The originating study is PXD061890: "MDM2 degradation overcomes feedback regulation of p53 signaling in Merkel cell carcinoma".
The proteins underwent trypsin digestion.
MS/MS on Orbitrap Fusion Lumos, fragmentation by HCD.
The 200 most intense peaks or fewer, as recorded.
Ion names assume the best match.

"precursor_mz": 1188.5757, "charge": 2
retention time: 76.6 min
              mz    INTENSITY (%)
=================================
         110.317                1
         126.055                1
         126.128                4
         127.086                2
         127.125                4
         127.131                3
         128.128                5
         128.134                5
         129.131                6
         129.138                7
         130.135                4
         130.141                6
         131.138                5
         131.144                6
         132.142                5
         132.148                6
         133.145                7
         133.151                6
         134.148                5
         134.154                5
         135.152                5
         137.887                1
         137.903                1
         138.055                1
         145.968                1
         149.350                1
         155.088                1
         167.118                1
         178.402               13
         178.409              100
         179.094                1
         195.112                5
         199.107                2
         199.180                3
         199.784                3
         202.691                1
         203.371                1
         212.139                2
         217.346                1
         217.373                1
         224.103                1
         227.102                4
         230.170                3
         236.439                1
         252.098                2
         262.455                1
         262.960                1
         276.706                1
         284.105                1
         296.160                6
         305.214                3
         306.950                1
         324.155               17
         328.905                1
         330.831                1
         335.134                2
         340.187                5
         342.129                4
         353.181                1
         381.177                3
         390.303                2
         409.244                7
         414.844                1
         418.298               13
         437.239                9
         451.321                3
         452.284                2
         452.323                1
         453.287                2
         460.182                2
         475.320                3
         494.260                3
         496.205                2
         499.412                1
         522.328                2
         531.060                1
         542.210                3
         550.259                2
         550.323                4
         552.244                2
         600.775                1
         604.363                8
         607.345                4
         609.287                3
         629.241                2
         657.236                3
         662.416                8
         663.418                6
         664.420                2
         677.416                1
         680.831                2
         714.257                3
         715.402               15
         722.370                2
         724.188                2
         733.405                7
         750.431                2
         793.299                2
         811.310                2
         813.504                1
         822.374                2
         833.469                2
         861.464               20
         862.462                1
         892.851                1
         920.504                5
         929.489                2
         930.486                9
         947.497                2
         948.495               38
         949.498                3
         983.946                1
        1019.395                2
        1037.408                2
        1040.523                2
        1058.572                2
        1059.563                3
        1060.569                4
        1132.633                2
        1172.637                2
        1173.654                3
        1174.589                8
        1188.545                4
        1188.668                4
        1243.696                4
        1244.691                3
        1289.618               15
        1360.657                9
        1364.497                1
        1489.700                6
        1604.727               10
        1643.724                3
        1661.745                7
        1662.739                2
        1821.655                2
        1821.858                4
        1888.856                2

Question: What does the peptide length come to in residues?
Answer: The peptide is 19 residues long.

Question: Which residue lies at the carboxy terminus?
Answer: F (phenylalanine).

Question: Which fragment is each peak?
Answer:
  948.50 b(6)
  861.46 b(5)
  324.16 int PPE
  1289.62 b(9)
  715.40 y(6)
  418.30 b(1)
  1604.73 b(12)
  437.24 int PPEL
  1360.66 b(10)
  930.49 b(6)-H2O
  1174.59 b(8)
  604.36 b(3)
  129.14 reporter ion
  733.41 b(4)
  133.15 reporter ion
  1661.75 b(13)
  131.14 reporter ion
  1489.70 b(11)
  132.15 reporter ion
  133.15 reporter ion
  130.14 reporter ion
  129.13 reporter ion
  135.15 reporter ion
  128.13 reporter ion
  132.14 reporter ion
  920.50 a(6)
  131.14 reporter ion
  128.13 reporter ion
  134.15 reporter ion
  340.19 int PEL
  134.15 reporter ion
  130.14 reporter ion
  127.13 reporter ion
  342.13 int PED
  550.32 int PPELL
  126.13 reporter ion
  381.18 int GPPE
  127.13 reporter ion
  542.21 int PEDAE
  657.24 int PEDAED
  475.32 b(2)
  949.50 b(6) 13C
  305.21 intact tag
  390.30 a(1)
  1662.74 b(13) 13C
  833.47 a(5)
  862.46 b(5) 13C

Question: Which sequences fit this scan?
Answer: [+304.2071]-IGEEQSPEDAEDGPPELLF
How sure: 99%

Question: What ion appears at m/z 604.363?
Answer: The signal at m/z 604.363 is annotated b(3): the first 3 residues (IGE), charge 1+.

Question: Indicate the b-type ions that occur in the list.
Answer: b1, b2, b3, b4, b5, b6, b8, b9, b10, b11, b12 and b13.

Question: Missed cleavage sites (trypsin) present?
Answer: Zero.